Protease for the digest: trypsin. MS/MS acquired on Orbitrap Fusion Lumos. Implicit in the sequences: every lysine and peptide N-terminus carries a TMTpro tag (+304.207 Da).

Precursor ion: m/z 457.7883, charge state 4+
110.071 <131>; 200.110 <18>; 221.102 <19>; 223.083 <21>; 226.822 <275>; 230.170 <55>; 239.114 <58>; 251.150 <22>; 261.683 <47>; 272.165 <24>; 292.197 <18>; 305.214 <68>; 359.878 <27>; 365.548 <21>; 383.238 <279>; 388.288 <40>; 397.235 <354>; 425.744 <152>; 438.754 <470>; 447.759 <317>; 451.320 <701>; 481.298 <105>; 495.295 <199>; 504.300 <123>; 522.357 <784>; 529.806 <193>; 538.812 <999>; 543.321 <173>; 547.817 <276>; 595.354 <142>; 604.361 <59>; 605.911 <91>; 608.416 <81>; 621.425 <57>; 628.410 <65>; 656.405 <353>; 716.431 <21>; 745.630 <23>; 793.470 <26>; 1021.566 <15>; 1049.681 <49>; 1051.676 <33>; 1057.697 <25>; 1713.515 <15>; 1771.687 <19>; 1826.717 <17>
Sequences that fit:
1) THLHTLSLVAK (confidence 0.99)
Modified residues: only the fixed ones
Molecular formula: C71[13C]14H144N18[15N]4O21
Intensity explained: 78%
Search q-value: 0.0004
Fragment ions:
110.071 immonium H
221.102 int(HT-H2O)
239.114 int(HT)
251.150 int(HL)
261.683 y2++
272.165 b2++
305.214 tag ion
365.548 b7+++
397.235 b4++
438.754 b5-H2O++
447.759 b5++
451.320 y1
495.295 b6-H2O++
504.300 b6++
522.357 y2
538.812 b7-H2O++
543.321 b2
547.817 b7++
595.354 b8-H2O++
604.361 b8++
621.425 y3
628.410 a3
656.405 b3
793.470 b4